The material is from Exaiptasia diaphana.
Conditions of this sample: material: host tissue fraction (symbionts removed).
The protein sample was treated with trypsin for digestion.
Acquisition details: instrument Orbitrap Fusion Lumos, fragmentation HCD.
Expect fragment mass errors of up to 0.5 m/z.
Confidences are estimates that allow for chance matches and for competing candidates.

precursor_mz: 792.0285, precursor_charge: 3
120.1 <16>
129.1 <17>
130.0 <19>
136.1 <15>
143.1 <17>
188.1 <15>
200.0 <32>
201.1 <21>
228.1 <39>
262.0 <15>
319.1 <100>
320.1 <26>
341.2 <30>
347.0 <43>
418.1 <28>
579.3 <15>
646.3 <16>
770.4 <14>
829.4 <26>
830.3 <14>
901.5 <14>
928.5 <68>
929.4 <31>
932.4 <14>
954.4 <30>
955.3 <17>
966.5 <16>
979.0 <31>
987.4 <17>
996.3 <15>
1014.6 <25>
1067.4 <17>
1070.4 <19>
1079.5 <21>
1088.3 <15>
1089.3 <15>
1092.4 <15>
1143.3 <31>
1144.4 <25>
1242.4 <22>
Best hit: C(cam)WATPSSDSGDKEQFVFID(cam)K
Confidence in the match: 0.35
Neutral mass: 2373.064 Da
Peak identities: 319.1 (y2) | 579.3 (y4) | 928.5 (y16++) | 979.0 (y17++) | 1014.6 (y18++) | 347.0 (b2) | 418.1 (b3) | 129.1 (y1-H2O) | 130.0 (y1-NH3) | 120.1 (imm. F)